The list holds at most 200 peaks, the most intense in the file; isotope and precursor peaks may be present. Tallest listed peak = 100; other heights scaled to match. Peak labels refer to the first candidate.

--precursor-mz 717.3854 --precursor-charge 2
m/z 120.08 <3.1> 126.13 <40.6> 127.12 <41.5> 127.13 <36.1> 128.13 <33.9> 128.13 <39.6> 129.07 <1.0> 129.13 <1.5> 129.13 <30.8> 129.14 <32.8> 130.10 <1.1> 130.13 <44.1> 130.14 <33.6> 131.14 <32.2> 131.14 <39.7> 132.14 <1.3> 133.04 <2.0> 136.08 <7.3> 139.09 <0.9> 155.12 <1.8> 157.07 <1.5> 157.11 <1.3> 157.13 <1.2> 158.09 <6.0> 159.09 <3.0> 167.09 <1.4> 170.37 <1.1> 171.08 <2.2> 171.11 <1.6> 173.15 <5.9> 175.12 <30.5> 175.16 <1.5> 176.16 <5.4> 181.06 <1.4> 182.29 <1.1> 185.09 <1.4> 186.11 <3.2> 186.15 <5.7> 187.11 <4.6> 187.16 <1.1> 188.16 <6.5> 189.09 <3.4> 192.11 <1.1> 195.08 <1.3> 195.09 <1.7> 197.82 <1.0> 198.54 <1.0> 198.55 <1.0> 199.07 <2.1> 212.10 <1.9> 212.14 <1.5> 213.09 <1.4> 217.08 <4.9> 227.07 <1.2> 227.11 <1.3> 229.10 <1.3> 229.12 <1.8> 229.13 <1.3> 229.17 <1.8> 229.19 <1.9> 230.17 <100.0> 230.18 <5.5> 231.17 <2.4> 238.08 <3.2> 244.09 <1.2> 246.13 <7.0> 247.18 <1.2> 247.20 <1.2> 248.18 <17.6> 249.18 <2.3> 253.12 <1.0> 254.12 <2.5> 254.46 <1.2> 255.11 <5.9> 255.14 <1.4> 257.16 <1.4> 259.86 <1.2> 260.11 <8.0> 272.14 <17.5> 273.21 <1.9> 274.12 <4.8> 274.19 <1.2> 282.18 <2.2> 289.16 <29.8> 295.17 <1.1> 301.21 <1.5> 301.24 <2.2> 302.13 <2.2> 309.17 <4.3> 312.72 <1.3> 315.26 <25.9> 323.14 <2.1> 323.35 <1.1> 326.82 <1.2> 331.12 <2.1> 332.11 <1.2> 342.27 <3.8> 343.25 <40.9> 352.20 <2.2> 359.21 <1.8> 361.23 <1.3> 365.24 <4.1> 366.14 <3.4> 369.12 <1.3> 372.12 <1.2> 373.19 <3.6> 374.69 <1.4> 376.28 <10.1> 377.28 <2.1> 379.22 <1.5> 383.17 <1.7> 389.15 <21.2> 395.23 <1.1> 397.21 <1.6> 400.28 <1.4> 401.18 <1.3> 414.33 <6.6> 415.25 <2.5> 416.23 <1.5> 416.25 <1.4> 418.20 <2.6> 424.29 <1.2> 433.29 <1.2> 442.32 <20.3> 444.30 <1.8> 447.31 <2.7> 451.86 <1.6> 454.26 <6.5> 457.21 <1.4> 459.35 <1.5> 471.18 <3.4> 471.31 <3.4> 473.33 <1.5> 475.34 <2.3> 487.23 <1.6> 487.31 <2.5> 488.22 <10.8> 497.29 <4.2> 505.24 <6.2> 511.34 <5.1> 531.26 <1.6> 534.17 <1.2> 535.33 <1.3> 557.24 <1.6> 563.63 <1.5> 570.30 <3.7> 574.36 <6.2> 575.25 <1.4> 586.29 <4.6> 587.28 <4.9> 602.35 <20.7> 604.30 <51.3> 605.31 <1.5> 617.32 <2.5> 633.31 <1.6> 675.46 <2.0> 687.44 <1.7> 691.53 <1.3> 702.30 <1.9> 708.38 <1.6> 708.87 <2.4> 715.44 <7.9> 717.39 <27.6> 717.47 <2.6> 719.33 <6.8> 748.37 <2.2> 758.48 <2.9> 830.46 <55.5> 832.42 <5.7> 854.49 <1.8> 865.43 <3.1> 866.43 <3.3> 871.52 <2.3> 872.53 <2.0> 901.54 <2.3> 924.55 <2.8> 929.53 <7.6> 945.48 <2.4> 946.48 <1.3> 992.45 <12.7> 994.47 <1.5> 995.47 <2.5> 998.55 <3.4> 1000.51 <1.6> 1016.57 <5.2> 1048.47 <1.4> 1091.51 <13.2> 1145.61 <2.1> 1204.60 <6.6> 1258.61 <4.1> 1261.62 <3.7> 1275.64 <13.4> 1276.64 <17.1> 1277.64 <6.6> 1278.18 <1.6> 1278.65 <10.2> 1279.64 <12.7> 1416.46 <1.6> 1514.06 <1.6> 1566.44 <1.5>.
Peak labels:
mz,ion
126.13,reporter ion
127.12,reporter ion
127.13,reporter ion
128.13,reporter ion
128.13,reporter ion
129.13,reporter ion
129.13,reporter ion
129.14,reporter ion
130.13,reporter ion
130.14,reporter ion
131.14,reporter ion
131.14,reporter ion
132.14,reporter ion isotope
133.04,imm C(cam)
157.11,y1-H2O
158.09,y1-NH3
175.12,y1
187.11,internal VS
189.09,internal SE-CO
199.07,internal SE-H2O
217.08,internal SE
229.12,internal LD
230.17,intact tag
231.17,intact tag isotope
244.09,internal EN
246.13,internal C(+57.02)L-CO
260.11,internal VC(+57.02)
272.14,y2-NH3
274.12,internal C(+57.02)L
289.16,y2
302.13,internal DVS
315.26,a1
331.12,internal SEN
343.25,b1
373.19,internal VC(+57.02)L
389.15,internal C(+57.02)LD
401.18,y3-NH3
414.33,a2
418.20,y3
442.32,b2
487.23,y4-H2O
488.22,internal VC(+57.02)LD
505.24,y4
574.36,a3
586.29,y5-H2O
587.28,y5-NH3
602.35,b3
604.30,y5
605.31,y5 isotope
687.44,a4
702.30,y6-NH3
708.38,parent-H2O++
708.87,parent-NH3++
715.44,b4
717.39,parent++
719.33,y6
830.46,b5
832.42,y7
901.54,a6
929.53,b6
992.45,y8
998.55,b7-H2O
1016.57,b7
1091.51,y9
1145.61,b8
Sequences that fit: {"(+229.16)-LVC(+57.02)LDVSENR": "high, 99%"}
Modified residues: a TMT 6/10/11-plex tag on the N-terminus and carbamidomethylation on C3
Elemental formula: C57[13C]4H105N16[15N]O20S
Monoisotopic mass: 1432.7547 Da
Error: +1.1 ppm
Share of listed intensity explained: 74%
Backbone bonds with an ion: 9 of 9
Neutral mass: 1432.756 Da
Residues the ladder does not order: none

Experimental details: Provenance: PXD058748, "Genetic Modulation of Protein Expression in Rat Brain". Organism(s): Rattus norvegicus. Experimental condition: material: whole brain. Enzyme: trypsin. Fragment spectra were generated by HCD and measured on Orbitrap Fusion.